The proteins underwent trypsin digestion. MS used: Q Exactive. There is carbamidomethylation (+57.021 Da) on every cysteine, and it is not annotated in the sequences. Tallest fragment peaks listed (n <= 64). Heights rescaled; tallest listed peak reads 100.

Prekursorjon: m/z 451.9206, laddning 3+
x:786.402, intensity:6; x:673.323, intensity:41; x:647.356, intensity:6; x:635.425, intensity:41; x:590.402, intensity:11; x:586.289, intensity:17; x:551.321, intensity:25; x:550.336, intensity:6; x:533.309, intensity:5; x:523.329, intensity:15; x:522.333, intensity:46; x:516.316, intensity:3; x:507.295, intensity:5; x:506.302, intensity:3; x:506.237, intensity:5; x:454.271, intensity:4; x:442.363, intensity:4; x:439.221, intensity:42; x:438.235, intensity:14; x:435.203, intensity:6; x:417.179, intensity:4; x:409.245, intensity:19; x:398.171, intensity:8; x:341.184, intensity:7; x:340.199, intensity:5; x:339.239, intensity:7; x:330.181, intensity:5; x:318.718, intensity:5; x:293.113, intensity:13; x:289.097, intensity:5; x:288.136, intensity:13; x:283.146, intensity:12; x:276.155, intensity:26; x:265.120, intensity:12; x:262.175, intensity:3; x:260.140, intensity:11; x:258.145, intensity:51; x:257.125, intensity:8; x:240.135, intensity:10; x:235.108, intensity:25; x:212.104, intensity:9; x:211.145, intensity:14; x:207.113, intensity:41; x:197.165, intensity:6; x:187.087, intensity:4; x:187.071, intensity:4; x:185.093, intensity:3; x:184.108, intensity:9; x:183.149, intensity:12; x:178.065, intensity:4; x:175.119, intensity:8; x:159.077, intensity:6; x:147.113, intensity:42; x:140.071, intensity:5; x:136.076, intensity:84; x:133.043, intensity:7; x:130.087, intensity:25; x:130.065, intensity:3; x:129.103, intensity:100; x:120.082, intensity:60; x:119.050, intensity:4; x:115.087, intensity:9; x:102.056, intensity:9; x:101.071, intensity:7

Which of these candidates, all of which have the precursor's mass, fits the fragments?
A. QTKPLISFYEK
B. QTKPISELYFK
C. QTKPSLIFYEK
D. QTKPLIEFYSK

Best fit: A
Matched b and y ion counts: 6 for A, 2 for B, 4 for C and 3 for D.

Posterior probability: 99%
Interpreted peaks:
129.10 → y1-18
136.08 → immonium Y
120.08 → immonium F
258.15 → y2-18
439.22 → y3
147.11 → y1
207.11 → SF-28 internal
673.32 → y5
276.16 → y2
130.09 → y1-17
551.32 → b5-17
235.11 → SF internal
586.29 → y4
438.24 → b4-17
211.15 → PL internal
293.11 → YE internal
183.15 → PL-28 internal
265.12 → YE-28 internal
212.10 → b2-18
102.06 → immonium E
398.17 → SFY internal
339.24 → KPL internal
101.07 → a1
341.18 → b3-17
550.34 → b5-18
786.40 → y6
340.20 → b3-18